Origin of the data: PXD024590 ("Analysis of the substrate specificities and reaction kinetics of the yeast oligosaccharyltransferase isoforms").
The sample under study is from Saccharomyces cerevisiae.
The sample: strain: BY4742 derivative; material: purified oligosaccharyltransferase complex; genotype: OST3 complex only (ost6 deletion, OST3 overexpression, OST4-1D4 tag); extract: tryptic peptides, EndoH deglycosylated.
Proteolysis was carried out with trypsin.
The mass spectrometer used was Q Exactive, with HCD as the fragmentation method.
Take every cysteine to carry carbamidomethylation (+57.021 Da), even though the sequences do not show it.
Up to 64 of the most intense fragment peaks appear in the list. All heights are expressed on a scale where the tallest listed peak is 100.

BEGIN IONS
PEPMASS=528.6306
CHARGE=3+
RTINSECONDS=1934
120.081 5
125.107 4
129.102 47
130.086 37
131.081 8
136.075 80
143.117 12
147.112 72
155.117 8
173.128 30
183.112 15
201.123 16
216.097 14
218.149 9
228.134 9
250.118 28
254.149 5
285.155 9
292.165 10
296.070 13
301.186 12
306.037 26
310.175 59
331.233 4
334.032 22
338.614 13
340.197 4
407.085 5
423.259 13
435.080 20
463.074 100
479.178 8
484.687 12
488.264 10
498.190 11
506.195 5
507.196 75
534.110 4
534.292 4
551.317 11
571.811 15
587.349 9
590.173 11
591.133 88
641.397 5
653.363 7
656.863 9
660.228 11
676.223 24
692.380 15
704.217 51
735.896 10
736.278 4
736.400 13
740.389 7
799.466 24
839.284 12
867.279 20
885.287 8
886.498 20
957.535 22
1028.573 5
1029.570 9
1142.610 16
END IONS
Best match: LSAGINAASPNKELAK (0.99)
Chemical formula: C68H118N20O23
Mass error: +1.3 ppm
Backbone bonds with an ion: 11 of 15
From protein: Maltose/maltodextrin-binding periplasmic protein (malE, P0AEX9)
Order taken from the database: G4-I5, P10-E13
Peak identities:
y(1)-H2O 129.102
y(1)-NH3 130.086
y(1) 147.112
a(2) 173.128
b(2)-H2O 183.112
b(2) 201.123
int. SAG 216.097
y(2) 218.149
b(3)-H2O 254.149
int. GIN 285.155
y(3) 331.233
int. PNK 340.197
y(11)++ 571.811
int. PNKELA 653.363
y(13)++ 656.863
y(14)++ 692.380
y(15)++ 735.896
y(15)++ M+1 736.400
y(7) 799.466
y(8) 886.498
y(9) 957.535
y(10) 1028.573
y(11) 1142.610